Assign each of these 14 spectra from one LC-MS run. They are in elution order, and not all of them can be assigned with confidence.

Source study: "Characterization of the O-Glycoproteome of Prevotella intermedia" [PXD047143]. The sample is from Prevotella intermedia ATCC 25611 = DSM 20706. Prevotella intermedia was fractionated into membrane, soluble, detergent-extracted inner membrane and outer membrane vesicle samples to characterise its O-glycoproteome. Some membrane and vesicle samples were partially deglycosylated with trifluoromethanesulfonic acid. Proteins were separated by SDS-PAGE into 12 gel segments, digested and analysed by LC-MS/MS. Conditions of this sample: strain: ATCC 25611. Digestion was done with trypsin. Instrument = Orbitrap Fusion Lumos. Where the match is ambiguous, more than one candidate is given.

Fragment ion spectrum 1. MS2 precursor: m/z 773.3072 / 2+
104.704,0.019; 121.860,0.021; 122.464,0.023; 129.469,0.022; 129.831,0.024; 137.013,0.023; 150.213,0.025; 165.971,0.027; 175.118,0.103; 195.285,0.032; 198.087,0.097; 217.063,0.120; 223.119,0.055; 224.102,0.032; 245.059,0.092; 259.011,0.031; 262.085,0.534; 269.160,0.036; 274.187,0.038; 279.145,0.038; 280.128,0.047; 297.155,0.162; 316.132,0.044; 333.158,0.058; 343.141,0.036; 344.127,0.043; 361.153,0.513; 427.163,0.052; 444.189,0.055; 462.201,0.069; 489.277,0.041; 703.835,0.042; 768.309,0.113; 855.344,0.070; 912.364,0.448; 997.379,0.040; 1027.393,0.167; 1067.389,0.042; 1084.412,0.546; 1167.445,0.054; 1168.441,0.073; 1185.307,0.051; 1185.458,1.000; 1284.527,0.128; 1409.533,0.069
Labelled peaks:
175.118	y1 +R
274.187	y2 +V
489.277	y4 +NT
768.309	y6 +GC[Cysteinyl]
855.344	y7 +S
912.364	y8 +G
1027.393	y9 +D
1084.412	y10 +G
1185.458	y11 +T
1284.527	y12 +V
262.085	b2 +M[Oxidation]N
361.153	b3 +V
462.201	b4 +T
1067.389	y10-NH3
1167.445	y11-H2O
1168.441	y11-NH3
198.087	b2-CH4SO
245.059	b2-NH3
297.155	b3-CH4SO
343.141	b3-H2O
344.127	b3-NH3
444.189	b4-H2O
333.158	a3
Best match: M[Oxidation]NVTGDGSGC[Cysteinyl]NTVR
Confidence in the match: 85%
Observed mass: 1544.600 Da

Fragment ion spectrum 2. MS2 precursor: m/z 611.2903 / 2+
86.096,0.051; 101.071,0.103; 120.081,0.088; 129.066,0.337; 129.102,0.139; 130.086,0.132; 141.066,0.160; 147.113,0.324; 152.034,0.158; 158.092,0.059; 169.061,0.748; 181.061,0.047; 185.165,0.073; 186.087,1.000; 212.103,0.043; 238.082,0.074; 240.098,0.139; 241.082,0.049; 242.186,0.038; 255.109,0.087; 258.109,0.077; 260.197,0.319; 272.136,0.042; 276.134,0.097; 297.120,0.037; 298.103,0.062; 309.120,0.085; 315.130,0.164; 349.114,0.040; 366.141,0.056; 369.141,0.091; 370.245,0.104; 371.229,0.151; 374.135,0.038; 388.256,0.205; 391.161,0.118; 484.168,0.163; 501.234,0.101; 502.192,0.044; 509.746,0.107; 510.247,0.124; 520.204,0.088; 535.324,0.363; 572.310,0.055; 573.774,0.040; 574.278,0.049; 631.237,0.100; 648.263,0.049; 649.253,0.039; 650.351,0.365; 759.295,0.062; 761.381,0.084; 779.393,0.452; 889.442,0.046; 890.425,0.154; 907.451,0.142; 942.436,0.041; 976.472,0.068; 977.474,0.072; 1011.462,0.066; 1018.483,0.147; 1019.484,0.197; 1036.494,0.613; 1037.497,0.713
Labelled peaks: -
Best match: none found
Observed mass: 1220.566 Da

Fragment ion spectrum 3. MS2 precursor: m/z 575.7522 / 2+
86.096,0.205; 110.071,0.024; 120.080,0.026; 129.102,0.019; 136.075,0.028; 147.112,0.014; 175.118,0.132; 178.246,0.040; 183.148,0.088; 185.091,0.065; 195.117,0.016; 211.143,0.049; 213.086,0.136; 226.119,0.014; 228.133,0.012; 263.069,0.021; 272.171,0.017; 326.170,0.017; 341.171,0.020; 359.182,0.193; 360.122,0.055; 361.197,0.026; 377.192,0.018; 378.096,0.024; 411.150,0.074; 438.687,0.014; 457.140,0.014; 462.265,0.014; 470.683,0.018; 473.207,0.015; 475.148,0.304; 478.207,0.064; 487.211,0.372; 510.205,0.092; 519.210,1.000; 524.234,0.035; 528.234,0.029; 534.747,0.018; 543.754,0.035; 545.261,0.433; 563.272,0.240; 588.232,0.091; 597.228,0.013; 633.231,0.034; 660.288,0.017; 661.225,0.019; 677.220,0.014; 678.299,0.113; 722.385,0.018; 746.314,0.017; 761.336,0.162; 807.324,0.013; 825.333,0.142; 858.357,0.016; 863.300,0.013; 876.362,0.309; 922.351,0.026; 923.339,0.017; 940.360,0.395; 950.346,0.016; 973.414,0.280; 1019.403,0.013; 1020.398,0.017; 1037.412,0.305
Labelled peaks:
175.118	y1 +R
377.192	y2 +W[Oxidation]
563.272	y3 +W
678.299	y4 +D
825.333	y5 +M[Oxidation]
940.360	y6 +D
470.683	y6 2+
1037.412	y7 +P
519.210	y7 2+
211.143	b2 +IP
326.170	b3 +D
473.207	b4 +M[Oxidation]
588.232	b5 +D
359.182	y2-H2O
545.261	y3-H2O
660.288	y4-H2O
761.336	y5-CH4SO
807.324	y5-H2O
876.362	y6-CH4SO
922.351	y6-H2O
923.339	y6-NH3
438.687	y6-CH4SO 2+
973.414	y7-CH4SO
1019.403	y7-H2O
487.211	y7-CH4SO 2+
510.205	y7-H2O 2+
524.234	b5-CH4SO
183.148	a2
543.754	p-CH4SO 2+
185.091	internal PD-CO
213.086	internal PD
263.069	internal DM[Oxidation]
360.122	internal PDM[Oxidation]
378.096	internal DM[Oxidation]D
475.148	internal PDM[Oxidation]D
661.225	internal PDM[Oxidation]DW
863.300	internal PDM[Oxidation]DWW[Oxidation]
86.096	immonium L/I
Best match: IPDM[Oxidation]DWW[Oxidation]R
Confidence in the match: 40%
Other contenders: IPDM[Oxidation]DW[Oxidation]WR (prob. 35%)
Observed mass: 1149.490 Da

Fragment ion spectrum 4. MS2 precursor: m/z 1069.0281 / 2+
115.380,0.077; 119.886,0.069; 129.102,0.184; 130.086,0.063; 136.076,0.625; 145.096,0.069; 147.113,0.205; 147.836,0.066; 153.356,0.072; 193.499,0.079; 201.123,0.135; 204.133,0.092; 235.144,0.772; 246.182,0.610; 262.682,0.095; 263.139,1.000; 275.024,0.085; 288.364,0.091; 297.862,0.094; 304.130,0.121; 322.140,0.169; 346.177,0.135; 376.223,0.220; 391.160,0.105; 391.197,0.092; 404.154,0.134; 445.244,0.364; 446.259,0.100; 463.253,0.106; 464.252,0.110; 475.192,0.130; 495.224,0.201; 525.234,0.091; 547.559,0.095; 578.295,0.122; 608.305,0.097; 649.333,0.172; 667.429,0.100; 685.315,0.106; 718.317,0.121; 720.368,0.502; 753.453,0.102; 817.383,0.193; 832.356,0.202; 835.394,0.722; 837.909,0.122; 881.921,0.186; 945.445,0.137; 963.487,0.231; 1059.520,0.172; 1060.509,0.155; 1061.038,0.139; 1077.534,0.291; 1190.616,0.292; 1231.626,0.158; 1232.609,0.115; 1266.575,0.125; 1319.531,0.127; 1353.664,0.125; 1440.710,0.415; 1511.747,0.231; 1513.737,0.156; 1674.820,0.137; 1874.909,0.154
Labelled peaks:
147.113	y1 +K
246.182	y2 +V
464.252	y3 +W[Dioxidation]
578.295	y5 +GG
649.333	y6 +A
720.368	y7 +A
835.394	y8 +D
963.487	y9 +K
1077.534	y10 +N
1190.616	y11 +I
1353.664	y12 +Y
1440.710	y13 +S
1511.747	y14 +A
1674.820	y15 +Y
837.909	y15 2+
1874.909	y17 +LS
263.139	b2 +YV
376.223	b3 +L
463.253	b4 +S
129.102	y1-H2O
130.086	y1-NH3
817.383	y8-H2O
1059.520	y10-H2O
445.244	b4-H2O
608.305	b5-H2O
235.144	a2
1060.509	p-NH3 2+
201.123	internal LS
304.130	internal SYA-H2O
322.140	internal SYA
391.197	internal YIN
404.154	internal AGGW[Dioxidation]
136.076	immonium Y
Best match: YVLSYASYINKDAAGGW[Dioxidation]VK
Confidence in the match: 90%
Observed mass: 2136.042 Da

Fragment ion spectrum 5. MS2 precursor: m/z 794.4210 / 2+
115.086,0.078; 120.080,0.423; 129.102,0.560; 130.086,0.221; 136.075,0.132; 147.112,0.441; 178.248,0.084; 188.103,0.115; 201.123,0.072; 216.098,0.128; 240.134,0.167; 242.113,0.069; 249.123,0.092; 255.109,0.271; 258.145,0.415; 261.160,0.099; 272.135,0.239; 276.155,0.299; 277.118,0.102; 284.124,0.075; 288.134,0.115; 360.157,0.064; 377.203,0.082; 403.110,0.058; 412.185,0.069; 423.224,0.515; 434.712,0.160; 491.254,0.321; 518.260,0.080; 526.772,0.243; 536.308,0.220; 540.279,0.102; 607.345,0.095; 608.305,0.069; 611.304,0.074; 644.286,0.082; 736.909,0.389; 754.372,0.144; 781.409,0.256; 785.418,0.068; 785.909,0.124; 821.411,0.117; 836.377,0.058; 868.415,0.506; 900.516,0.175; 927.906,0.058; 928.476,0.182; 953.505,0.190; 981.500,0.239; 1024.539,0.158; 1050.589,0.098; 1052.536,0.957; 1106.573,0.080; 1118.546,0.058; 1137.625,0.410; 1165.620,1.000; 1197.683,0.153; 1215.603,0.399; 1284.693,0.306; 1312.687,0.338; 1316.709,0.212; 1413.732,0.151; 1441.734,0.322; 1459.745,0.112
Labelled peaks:
147.112	y1 +K
276.155	y2 +E
423.224	y3 +F
536.308	y4 +L
607.345	y5 +A
1106.573	y9
1316.709	y11 +PI
736.909	y12 2+ +R
272.135	b2 +DR
754.372	b6
868.415	b7 +N
434.712	b7 2+
981.500	b8 +L
491.254	b8 2+
1052.536	b9 +A
526.772	b9 2+
1165.620	b10 +L
1312.687	b11 +F
1441.734	b12 +E
129.102	y1-H2O
130.086	y1-NH3
258.145	y2-H2O
255.109	b2-NH3
518.260	b9-NH3 2+
953.505	a8
1024.539	a9
1137.625	a10
1284.693	a11
1413.732	a12
785.418	p-H2O 2+
785.909	p-NH3 2+
249.123	internal FE-CO
261.160	internal LF
277.118	internal FE
120.080	immonium F
Best match: DRPIEE[Methyl]NLALFEK
Confidence in the match: 55%
Other contenders: DRPIE[Methyl]ENLALFEK (prob. 30%)
Observed mass: 1586.827 Da

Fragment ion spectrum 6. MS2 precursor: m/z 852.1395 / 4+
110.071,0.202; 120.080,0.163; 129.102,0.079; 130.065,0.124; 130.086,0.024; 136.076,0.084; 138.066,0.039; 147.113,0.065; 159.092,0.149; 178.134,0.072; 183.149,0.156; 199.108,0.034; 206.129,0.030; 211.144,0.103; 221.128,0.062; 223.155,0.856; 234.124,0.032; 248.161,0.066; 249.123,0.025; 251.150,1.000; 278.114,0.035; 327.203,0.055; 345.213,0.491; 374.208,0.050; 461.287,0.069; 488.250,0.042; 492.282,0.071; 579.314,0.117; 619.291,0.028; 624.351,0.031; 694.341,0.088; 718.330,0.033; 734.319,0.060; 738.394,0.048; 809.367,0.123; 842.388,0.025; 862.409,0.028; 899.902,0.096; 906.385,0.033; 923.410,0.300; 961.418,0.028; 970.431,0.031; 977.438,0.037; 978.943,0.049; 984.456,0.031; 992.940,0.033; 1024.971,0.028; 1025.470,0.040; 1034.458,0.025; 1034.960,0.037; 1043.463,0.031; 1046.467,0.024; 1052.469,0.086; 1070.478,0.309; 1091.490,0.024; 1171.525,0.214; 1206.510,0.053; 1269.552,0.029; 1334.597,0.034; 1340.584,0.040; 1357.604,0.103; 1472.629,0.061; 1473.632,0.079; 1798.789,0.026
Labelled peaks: -
Best match: no confident match
Observed mass: 3404.529 Da

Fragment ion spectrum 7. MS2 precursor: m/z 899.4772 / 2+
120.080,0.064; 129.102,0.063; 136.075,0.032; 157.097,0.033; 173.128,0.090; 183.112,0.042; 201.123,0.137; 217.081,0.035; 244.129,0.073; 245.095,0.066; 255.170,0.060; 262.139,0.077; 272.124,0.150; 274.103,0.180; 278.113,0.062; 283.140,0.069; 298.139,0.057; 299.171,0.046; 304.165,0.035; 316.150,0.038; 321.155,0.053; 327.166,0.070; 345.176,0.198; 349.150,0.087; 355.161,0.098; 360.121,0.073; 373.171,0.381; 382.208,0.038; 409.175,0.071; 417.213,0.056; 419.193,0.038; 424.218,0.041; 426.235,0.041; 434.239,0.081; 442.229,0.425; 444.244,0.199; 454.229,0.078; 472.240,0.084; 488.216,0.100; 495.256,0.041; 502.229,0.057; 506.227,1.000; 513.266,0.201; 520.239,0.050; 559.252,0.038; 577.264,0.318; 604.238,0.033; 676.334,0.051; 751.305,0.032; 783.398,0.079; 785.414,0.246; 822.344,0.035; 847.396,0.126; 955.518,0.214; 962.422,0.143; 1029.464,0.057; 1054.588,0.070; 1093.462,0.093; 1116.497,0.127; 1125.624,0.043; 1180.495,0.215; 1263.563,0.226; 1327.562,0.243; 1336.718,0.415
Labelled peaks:
785.414	y6
955.518	y8 +GI
1054.588	y9 +V
1125.624	y10 +A
1336.718	y12 +PN
278.113	b3 +YGG
349.150	b4 +A
321.155	a4
136.075	immonium Y
Best match: YGGALPNAVGIPEE[Methyl]QLR
Confidence in the match: 20%
Other contenders: YGGALPNAVGIPE[Methyl]EQLR (prob. 20%)
Observed mass: 1796.940 Da

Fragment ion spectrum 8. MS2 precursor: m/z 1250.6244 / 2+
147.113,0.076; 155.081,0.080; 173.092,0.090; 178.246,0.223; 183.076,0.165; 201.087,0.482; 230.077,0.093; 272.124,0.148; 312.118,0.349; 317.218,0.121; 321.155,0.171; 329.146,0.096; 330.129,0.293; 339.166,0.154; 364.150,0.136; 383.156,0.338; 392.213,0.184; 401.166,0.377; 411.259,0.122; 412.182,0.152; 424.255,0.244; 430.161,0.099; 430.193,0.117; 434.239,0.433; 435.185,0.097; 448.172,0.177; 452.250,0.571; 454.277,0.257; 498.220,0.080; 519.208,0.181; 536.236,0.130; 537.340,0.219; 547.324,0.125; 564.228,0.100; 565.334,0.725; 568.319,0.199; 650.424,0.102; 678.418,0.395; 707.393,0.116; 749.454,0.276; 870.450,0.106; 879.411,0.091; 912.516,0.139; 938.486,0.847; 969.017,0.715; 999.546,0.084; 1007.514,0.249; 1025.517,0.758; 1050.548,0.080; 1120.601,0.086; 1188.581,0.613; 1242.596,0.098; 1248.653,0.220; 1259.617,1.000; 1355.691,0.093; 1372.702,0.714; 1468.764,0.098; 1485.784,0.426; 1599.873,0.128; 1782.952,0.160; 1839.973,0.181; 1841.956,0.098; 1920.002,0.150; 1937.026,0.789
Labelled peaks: -
Best match: unassigned
Observed mass: 2499.234 Da

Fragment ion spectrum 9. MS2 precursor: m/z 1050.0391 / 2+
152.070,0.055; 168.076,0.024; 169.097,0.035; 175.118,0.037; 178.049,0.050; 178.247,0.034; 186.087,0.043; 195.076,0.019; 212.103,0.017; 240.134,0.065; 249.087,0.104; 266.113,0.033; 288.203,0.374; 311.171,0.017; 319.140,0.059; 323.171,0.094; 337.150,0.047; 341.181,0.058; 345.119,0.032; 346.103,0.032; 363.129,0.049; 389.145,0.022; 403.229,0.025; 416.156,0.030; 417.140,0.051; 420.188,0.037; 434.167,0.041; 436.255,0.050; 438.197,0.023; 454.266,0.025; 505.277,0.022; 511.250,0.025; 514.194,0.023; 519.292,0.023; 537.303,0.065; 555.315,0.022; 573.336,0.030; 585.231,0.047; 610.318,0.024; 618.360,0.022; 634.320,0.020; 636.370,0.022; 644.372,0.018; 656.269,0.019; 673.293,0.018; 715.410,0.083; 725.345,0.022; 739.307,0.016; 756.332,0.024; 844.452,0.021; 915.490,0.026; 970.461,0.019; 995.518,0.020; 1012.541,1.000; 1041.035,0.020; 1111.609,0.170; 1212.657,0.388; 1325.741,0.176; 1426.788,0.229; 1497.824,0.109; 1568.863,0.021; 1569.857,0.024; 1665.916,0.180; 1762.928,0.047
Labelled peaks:
175.118	y1 +R
288.203	y2 +L
403.229	y3 +D
573.336	y5 +AV
644.372	y6 +A
715.410	y7 +A
844.452	y8 +E
915.490	y9 +A
1012.541	y10 +P
1111.609	y11 +V
1212.657	y12 +T
186.087	b2 +QG
420.188	b4 +YA
995.518	y10-NH3
168.076	b2-H2O
970.461	b10-H2O
1041.035	p-H2O 2+
169.097	internal AP
240.134	internal APA
311.171	internal APAA
511.250	internal PAEAAA
Best match: QGYAPAAT[Formyl]VTVPAEAAAVDLR
Confidence in the match: 55%
Other contenders: [Formyl]-QGYAPAATVTVPAEAAAVDLR (prob. 15%)
Observed mass: 2098.064 Da

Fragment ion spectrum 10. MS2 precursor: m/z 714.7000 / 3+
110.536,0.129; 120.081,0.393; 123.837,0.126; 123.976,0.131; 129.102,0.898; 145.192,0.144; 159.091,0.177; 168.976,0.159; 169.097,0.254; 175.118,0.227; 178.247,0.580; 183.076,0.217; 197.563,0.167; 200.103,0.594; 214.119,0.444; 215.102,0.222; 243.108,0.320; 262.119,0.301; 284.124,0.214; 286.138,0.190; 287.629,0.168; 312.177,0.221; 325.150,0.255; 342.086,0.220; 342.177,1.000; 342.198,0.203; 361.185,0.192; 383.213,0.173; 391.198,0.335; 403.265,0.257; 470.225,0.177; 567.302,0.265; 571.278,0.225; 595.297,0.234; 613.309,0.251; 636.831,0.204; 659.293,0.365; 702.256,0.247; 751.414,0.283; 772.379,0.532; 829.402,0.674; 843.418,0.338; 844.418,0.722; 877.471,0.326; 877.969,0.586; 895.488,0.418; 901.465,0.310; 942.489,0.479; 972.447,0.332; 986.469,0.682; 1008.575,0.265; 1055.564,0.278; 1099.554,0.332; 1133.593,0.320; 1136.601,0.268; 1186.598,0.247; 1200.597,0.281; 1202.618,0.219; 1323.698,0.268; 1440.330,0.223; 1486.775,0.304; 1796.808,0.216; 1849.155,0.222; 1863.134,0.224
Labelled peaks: -
Best match: not identified
Observed mass: 2141.078 Da

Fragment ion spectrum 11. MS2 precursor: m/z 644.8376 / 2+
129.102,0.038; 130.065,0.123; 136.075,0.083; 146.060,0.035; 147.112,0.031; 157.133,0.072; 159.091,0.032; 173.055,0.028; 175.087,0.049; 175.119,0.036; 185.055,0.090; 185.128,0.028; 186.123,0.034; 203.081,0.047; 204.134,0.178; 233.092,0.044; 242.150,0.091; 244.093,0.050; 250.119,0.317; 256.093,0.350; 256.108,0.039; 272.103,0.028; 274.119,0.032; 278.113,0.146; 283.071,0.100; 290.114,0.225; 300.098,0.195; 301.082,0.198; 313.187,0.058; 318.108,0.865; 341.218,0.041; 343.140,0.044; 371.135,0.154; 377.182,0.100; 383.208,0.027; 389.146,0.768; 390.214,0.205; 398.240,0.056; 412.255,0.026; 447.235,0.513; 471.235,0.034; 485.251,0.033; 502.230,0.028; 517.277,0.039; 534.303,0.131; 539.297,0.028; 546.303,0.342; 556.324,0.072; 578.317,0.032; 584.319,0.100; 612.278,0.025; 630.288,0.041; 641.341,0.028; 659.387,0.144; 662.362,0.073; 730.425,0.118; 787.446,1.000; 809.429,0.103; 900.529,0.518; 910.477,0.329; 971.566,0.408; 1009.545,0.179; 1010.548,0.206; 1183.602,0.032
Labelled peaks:
147.112	y1 +K
204.134	y2 +G
390.214	y3 +W
447.235	y4 +G
546.303	y5 +V
659.387	y6 +I
730.425	y7 +A
787.446	y8 +G
900.529	y9 +I
971.566	y10 +A
318.108	b2 +DW[Oxidation]
389.146	b3 +A
502.230	b4 +I
630.288	b6 +GA
129.102	y1-H2O
186.123	y2-H2O
300.098	b2-H2O
371.135	b3-H2O
612.278	b6-H2O
290.114	a2
157.133	internal AI-CO
185.128	internal AI
242.150	internal AIG
274.119	internal W[Oxidation]A
313.187	internal AIGA
341.218	internal GAIV
159.091	immonium W
Best match: DW[Oxidation]AIGAIVGWGK
Confidence in the match: 75%
Observed mass: 1287.661 Da

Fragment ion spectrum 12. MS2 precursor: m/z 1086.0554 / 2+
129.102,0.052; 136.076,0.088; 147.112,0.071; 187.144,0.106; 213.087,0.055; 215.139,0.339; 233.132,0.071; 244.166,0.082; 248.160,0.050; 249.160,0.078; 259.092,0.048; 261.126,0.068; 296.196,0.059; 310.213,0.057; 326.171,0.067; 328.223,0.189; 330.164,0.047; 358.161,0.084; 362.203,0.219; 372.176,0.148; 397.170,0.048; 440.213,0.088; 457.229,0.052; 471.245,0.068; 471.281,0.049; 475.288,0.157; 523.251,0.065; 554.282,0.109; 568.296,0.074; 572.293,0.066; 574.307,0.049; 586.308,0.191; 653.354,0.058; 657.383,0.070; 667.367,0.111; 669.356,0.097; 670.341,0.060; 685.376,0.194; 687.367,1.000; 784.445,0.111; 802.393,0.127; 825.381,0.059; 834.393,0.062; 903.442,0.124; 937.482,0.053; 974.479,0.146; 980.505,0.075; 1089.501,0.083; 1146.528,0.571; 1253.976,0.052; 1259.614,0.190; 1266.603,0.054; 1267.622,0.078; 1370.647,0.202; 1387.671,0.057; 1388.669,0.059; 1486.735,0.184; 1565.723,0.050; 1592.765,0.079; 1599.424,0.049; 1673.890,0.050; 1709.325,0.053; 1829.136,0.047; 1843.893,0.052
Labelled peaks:
147.112	y1 +K
248.160	y2 +T
362.203	y3 +N
475.288	y4 +I
687.367	y6 +PD
802.393	y7 +D
903.442	y8 +T
974.479	y9 +A
1089.501	y10 +D
1146.528	y11 +G
1259.614	y12 +L
1387.671	y13 +Q
1486.735	y14 +V
1843.893	y17 +E[Methyl]DV
215.139	b2 +TL
328.223	b3 +I
471.281	b4 +E[Methyl]
586.308	b5 +D
685.376	b6 +V
784.445	b7 +V
129.102	y1-H2O
669.356	y6-H2O
670.341	y6-NH3
1370.647	y13-NH3
310.213	b3-H2O
568.296	b5-H2O
667.367	b6-H2O
187.144	a2
657.383	a6
213.087	internal DP
259.092	internal E[Methyl]D
326.171	internal PDI
358.161	internal E[Methyl]DV
372.176	internal IE[Methyl]D
440.213	internal PDIN
457.229	internal E[Methyl]DVV
471.245	internal IE[Methyl]DV
1388.669	y13 isotope
Best match: TLIE[Methyl]DVVQLGDATDPDINTK
Confidence in the match: 90%
Observed mass: 2170.096 Da

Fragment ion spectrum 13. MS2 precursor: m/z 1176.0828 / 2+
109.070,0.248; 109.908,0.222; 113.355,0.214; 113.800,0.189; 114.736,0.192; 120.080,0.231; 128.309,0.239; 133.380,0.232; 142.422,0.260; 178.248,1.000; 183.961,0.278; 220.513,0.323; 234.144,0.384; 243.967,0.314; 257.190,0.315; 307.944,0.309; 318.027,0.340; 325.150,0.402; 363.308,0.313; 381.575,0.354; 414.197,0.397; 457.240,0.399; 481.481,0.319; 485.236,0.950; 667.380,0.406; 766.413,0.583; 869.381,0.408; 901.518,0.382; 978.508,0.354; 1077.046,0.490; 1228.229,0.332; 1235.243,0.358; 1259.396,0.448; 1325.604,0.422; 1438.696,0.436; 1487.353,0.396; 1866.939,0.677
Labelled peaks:
869.381	y7
1325.604	y11
1438.696	y12 +I
1866.939	y16
414.197	b4
485.236	b5 +A
766.413	b8 +PIA
325.150	b3-H2O
457.240	a5
120.080	immonium F
Best match: [Acetyl]-KGDAAPIAFIELVDYNENMAK
Confidence in the match: 20%
Other contenders: K[Acetyl]GDAAPIAFIELVDYNENMAK (prob. 15%)
Observed mass: 2350.151 Da

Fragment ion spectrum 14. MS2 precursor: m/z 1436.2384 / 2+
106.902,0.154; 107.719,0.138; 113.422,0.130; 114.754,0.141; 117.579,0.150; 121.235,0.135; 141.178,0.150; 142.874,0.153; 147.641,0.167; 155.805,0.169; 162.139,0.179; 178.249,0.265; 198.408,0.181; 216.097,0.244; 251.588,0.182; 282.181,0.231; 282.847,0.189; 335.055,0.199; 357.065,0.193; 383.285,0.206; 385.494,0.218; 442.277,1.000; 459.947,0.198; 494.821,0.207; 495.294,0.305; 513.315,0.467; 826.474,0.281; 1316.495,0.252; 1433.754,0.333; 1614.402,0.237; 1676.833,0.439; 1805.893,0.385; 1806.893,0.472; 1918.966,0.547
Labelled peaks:
442.277	y4
513.315	y5 +A
826.474	y8 +ELA
1433.754	y13
1676.833	y15 +NE
1805.893	y16 +E
1918.966	y17 +L
216.097	b2 +TN
282.181	internal PAI
495.294	internal PAINV
1806.893	y16 isotope
Best match: TNATAPAINVLENETE[Methyl]YTVELAAPGLR
Confidence in the match: 35%
Observed mass: 2870.462 Da